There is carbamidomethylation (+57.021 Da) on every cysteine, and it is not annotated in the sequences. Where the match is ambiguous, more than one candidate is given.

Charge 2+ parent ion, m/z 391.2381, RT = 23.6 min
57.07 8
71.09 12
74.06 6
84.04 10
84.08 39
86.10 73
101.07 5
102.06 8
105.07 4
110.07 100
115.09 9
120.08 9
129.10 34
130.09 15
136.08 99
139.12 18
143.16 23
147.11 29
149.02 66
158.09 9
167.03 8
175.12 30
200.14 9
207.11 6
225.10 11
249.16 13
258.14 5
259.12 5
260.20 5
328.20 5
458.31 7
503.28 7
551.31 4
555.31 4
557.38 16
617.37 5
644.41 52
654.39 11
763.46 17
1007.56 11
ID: HSVIGIR, high
Modifications: none
Elemental formula: C34H60N12O9
Theoretical neutral mass: 780.4606 Da
Precursor error: +1.3 ppm
Share of listed intensity explained: 38%
Backbone bonds with an ion: 4 of 6
Measured neutral mass: 780.462 Da
Peak identities:
* 175.12 = y1
* 458.31 = y4
* 557.38 = y5
* 644.41 = y6
* 225.10 = b2
* 158.09 = y1-NH3
* 328.20 = y3-NH3
* 86.10 = imm. L/I
* 110.07 = imm. H

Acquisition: Experimental condition: organism: Treponema phagedenis; material: cell pellet. For digestion, trypsin was used. Acquisition instrument: Q Exactive.